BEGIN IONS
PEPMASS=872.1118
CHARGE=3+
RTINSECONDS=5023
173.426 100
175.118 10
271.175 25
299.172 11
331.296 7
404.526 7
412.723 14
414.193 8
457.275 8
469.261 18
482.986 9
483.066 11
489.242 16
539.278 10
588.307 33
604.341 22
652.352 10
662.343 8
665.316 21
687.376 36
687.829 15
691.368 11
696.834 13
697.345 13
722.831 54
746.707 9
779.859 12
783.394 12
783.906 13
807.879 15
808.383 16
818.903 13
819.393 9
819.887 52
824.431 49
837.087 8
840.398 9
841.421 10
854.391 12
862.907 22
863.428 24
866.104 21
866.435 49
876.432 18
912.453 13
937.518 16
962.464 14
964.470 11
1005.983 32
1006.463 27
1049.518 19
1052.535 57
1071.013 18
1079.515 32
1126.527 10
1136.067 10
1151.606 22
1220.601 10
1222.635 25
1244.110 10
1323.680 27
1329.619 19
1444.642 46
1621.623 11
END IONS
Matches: {"KSQIFSTAADNQTAVDIHVVQGER": "very high"}
Chemical formula: C111H180N34O39 | Explained intensity: 51% | Backbone bonds with an ion: 16 of 23 | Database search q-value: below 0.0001 | Measured neutral mass: 2613.314 Da | Order not fixed by the main ion series: K1-Q3, T7-A8, A9-D10, N11-Q12, Q21-E23
Peak assignments:
y9 1052.535
y7 824.431
precursor-NH3 3+ 866.435
y6 687.376
y5 588.307
y20 2+ 1079.515
y19 2+ 1005.983
y12 1323.680
y11 1222.635
y10 1151.606
b5 604.341
precursor-H2O 3+ 866.104
b10 1049.518
y16 2+ 876.432
y20-NH3 2+ 1071.013
y8 2+ 469.261
y8 937.518
y4 489.242
b13-H2O 2+ 687.829
y7 2+ 412.723
y18 2+ 962.464
b13 2+ 696.834
y14 2+ 783.394
b18 2+ 964.470
b6 691.368
y1 175.118
b23 2+ 1220.601
y21 2+ 1136.067
y12 2+ 662.343
internal VQGE 414.193
b4 457.275

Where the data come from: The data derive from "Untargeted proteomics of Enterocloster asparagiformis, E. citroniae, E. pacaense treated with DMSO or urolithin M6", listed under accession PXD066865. The digestion used trypsin. Spectrometer: Orbitrap Fusion.